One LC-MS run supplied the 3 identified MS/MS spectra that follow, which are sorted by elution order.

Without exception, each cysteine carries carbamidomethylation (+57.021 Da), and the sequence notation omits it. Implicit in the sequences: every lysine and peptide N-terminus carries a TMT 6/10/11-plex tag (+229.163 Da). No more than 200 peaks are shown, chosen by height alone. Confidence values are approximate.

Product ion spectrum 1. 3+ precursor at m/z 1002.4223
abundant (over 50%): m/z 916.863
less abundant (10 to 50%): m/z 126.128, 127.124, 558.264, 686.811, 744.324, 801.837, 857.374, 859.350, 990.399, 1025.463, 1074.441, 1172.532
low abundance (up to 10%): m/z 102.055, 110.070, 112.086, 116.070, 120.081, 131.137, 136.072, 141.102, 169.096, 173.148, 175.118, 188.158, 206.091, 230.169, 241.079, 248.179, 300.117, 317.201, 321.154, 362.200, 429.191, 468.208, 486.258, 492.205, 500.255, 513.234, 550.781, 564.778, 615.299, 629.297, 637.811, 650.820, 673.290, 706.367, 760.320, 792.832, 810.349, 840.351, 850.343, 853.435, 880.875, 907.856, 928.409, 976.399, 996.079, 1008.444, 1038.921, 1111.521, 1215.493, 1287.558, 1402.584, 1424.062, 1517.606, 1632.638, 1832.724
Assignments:
  175.118 y1 +R
  558.264 y4 +GYY
  673.290 y5 +D
  760.320 y6 +S
  857.374 y7 +P
  429.191 y7(2+)
  928.409 y8 +A
  1025.463 y9 +P
  513.234 y9(2+)
  1172.532 y10 +F
  1287.558 y11 +D
  1402.584 y12 +D
  1517.606 y13 +D
  1632.638 y14 +D
  317.201 b1 +S
  362.200 b4(2+) +YSR
  500.255 b6(2+) +FE
  564.778 b7(2+) +E
  629.297 b8(2+) +E
  686.811 b9(2+) +D
  744.324 b10(2+) +D
  801.837 b11(2+) +D
  859.350 b12(2+) +D
  1832.724 b13 +D
  916.863 b13(2+)
  990.399 b14(2+) +F
  1038.921 b15(2+) +P
  1074.441 b16(2+) +A
  321.154 y2-17
  840.351 y7-17
  1008.444 y9-17
  706.367 b4-17
  853.435 b5-17
  1111.521 b7-17
  792.832 b11-18(2+)
  850.343 b12-18(2+)
  907.856 b13-18(2+)
  1215.493 b19-17(2+)
  996.079 prec-18(3+)
  141.102 int. PA-28
  169.096 int. PA
  300.117 int. PSD
  468.208 int. PAPSD
  102.055 E immonium
  112.086 R-17 immonium
  120.081 F immonium
  230.169 cleaved tag
  126.128 reporter ion
  127.124 reporter ion
  131.137 reporter ion
Putative IDs: {"SYSRFEEEDDDDDFPAPSDGYYR as its M+1 isotope": "99%"}

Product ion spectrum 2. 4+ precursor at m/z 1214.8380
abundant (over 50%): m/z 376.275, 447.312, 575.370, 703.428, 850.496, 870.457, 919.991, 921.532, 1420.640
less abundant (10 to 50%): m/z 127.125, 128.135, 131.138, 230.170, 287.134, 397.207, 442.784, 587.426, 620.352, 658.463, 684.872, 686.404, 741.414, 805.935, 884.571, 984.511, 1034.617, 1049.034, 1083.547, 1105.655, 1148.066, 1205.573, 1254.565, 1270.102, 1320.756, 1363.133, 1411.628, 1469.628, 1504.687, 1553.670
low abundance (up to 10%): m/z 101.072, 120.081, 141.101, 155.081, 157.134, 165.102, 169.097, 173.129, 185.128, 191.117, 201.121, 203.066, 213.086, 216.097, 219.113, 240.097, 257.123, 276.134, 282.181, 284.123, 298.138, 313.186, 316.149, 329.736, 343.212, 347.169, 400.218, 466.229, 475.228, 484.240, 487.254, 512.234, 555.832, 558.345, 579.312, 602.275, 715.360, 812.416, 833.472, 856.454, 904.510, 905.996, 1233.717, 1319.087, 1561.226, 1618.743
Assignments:
  376.275 y1 +K
  447.312 y2 +A
  575.370 y3 +Q
  703.428 y4 +Q
  850.496 y5 +F
  921.532 y6 +A
  1034.617 y7 +I
  1105.655 y8 +A
  1233.717 y9 +Q
  587.426 b1 +K
  658.463 b2 +A
  329.736 b2(2+)
  442.784 b4(2+) +PE
  555.832 b6(2+) +PE
  620.352 b7(2+) +E
  684.872 b8(2+) +E
  741.414 b9(2+) +I
  805.935 b10(2+) +E
  870.457 b11(2+) +E
  919.991 b12(2+) +V
  984.511 b13(2+) +E
  1049.034 b14(2+) +E
  1254.565 b17(2+) +S[+79.9663]ED
  1319.087 b18(2+) +E
  1469.628 b21(2+) +GED
  1553.670 b23(2+) +PA
  558.345 y3-17
  686.404 y4-17
  833.472 y5-17
  904.510 y6-17
  1083.547 b15-98(2+)
  1148.066 b16-98(2+)
  1205.573 b17-98(2+)
  1270.102 b18-98(2+)
  1363.133 b20-98(2+)
  1420.640 b21-98(2+)
  1504.687 b23-98(2+)
  1561.226 b24-98(2+)
  1618.743 b25-98(2+)
  141.101 int. AP-28
  157.134 int. AL-28
  169.097 int. AP
  173.129 int. SL-28
  185.128 int. AL
  191.117 int. AF-28
  201.121 int. SL
  203.066 int. DS
  213.086 int. DP
  216.097 int. SQ
  219.113 int. AF
  257.123 int. QQ
  276.134 int. FQ
  282.181 int. PAL
  284.123 int. DPA
  287.134 int. SQA
  298.138 int. APE
  313.186 int. QAI
  316.149 int. LDS
  347.169 int. AFQ
  397.207 int. DPAL
  400.218 int. LSQA
  475.228 int. AFQQ
  484.240 int. PALDS
  101.072 Q immonium
  120.081 F immonium
  230.170 cleaved tag
  127.125 reporter ion
  128.135 reporter ion
  131.138 reporter ion
Putative IDs: {"KAPEPEEEIEEVEES[+79.9663]EDEGEDPALDSLSQAIAFQQAK as its M+2 isotope": "99%"}

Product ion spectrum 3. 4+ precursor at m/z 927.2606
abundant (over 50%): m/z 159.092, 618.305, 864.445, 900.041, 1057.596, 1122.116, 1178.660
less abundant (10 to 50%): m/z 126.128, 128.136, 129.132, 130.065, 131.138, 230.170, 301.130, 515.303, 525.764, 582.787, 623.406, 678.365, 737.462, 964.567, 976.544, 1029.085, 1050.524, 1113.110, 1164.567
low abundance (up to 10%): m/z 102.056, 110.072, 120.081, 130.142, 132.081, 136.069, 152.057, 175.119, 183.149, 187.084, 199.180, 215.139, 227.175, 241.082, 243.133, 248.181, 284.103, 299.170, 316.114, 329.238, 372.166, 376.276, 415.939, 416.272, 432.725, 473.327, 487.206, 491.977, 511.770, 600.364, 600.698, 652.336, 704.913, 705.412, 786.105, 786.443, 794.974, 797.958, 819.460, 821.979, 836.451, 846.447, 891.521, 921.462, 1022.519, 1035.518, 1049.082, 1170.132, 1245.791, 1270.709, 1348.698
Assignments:
  175.119 y1 +R
  623.406 y6(2+)
  415.939 y6(3+)
  737.462 y8(2+) +ID
  491.977 y8(3+)
  794.974 y9(2+) +D
  900.041 y11(2+) +PI
  600.364 y11(3+)
  964.567 y12(2+) +E
  1029.085 y13(2+) +E
  1057.596 y14(2+) +G
  1122.116 y15(2+) +E
  1178.660 y16(2+) +L
  786.105 y16(3+)
  1270.709 y18(2+) +AI
  329.238 b1 +V
  515.303 b3 +GE
  678.365 b4 +Y
  864.445 b5 +W
  1050.524 b6 +W
  1164.567 b7 +N
  1348.698 b9 +AI
  1049.082 y14-17(2+)
  1113.110 y15-18(2+)
  836.451 a5
  199.180 int. IL-28
  215.139 int. LE-28
  227.175 int. IL
  243.133 int. LE
  299.170 int. NAI
  301.130 int. WN
  316.114 int. EGE
  372.166 int. WNA
  487.206 int. WWN
  102.056 E immonium
  159.092 W immonium
  230.170 cleaved tag
  126.128 reporter ion
  128.136 reporter ion
  129.132 reporter ion
  130.142 reporter ion
  131.138 reporter ion
  416.272 y6(3+) isotope
  600.698 y11(3+) isotope
  786.443 y16(3+) isotope
Putative IDs: {"VGEYWWNAILEGEEPIDIDKINKER as its M+2 isotope": "99%"}

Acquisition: The sample was prepared from Homo sapiens. Recorded for this sample: strain: NCI-H1155; material: cells; health: lung cancer cell line; dose: 1 µM; time: 3 h; extract: IMAC phosphopeptide enrichment; tmt channels: DMSO vehicle, foretinib, cabozantinib (duplicates each). The protease here was trypsin. Instrument = Q Exactive.